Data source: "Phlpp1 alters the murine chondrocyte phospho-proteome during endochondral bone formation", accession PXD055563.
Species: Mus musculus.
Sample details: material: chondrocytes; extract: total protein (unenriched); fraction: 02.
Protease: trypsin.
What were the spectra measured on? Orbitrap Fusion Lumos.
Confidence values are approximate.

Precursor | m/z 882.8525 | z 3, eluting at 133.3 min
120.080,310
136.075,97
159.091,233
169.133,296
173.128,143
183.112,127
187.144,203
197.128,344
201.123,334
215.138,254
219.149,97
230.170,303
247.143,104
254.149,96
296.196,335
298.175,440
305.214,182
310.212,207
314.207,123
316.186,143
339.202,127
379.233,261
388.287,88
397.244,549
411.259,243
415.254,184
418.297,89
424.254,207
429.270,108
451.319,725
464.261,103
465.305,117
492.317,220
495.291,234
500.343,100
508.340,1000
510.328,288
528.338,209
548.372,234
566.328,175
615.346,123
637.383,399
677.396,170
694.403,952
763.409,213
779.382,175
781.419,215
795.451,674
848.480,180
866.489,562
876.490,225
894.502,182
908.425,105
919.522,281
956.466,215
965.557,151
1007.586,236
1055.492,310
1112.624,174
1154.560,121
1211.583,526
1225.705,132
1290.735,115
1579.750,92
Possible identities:
  VTLTLPVLNAAQSIIFVATGEGK(tmtpro) - 99%
PTMs: a TMTpro tag on K23; Calculated mass: 2645.5328 Da; Error: +1.1 ppm; Intensity explained: 68%; Backbone bonds with an ion: 14 of 22; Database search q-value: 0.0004; Protein: 6-phosphogluconolactonase (Pgls, Q9CQ60); Taxon: Mus musculus; Neutral mass: 2645.536 Da; Stretches of unproven order: V1-T2, P6-N9, A10-I14
Fragment ions: y2 508.340 | y4 694.403 | y1 451.319 | y5 795.451 | y6 866.489 | b4-H2O 397.244 | internal-TLT-H2O 298.175 | y3 637.383 | internal-PV 197.128 | b3-H2O 296.196 | b2 201.123 | Imm-F 120.080 | internal-PV-CO 169.133 | b5-H2O 510.328 | internal-TL 215.138 | internal-TLPV 411.259 | internal-PVLNA 495.291 | b5 528.338 | internal-PVLN 424.254 | internal-LPV 310.212 | internal-TL-CO 187.144 | b4 415.254 | intact tag 305.214 | y14 2+ 848.480 | internal-PVLNAA 566.328 | y8 1112.624 | y7 965.557 | a2 173.128 | internal-TLT 316.186 | y9 1225.705 | b2-H2O 183.112 | b3 314.207 | b13-H2O 1290.735 | internal-TLTL 429.270 | internal-FV 247.143 | a5 500.343 | internal-FV-CO 219.149